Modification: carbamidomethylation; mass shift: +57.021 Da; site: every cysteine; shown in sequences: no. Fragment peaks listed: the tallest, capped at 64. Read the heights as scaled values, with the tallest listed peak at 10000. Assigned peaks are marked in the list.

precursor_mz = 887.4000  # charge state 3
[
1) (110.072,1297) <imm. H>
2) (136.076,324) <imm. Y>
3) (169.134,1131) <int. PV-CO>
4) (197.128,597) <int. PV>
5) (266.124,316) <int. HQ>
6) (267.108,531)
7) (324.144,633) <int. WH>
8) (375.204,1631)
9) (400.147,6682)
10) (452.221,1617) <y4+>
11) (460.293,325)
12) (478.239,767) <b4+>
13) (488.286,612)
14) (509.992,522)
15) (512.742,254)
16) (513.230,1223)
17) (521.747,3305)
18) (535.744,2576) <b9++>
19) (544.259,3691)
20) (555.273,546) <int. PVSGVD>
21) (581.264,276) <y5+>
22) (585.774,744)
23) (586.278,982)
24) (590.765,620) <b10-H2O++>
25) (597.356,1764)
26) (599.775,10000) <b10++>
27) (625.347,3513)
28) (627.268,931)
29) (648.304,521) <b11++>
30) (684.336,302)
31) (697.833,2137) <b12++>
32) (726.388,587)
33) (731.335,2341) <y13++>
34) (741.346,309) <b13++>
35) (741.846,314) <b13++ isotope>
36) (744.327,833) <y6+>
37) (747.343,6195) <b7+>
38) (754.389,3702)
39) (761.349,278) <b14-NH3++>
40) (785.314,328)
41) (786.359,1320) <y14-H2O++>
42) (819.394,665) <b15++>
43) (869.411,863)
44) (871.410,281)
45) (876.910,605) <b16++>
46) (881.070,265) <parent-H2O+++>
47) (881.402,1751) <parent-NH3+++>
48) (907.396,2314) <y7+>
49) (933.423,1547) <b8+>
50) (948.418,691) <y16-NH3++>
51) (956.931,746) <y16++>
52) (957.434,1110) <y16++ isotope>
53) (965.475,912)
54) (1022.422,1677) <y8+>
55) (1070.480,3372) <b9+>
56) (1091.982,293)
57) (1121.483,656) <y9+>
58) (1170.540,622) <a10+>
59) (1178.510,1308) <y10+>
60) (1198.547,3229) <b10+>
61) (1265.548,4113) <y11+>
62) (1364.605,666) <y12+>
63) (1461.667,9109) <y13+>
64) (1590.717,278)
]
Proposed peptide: YASRPGDWHQPVSGVDYYEGGYR isolated at M+1 - 90%
Molecular formula: C120H163N33O37 | Protein: Protein transport protein Sec16B (SEC16B, Q96JE7) | Protein positions: 72-94

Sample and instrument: The material is from Homo sapiens. Frag. method: HCD.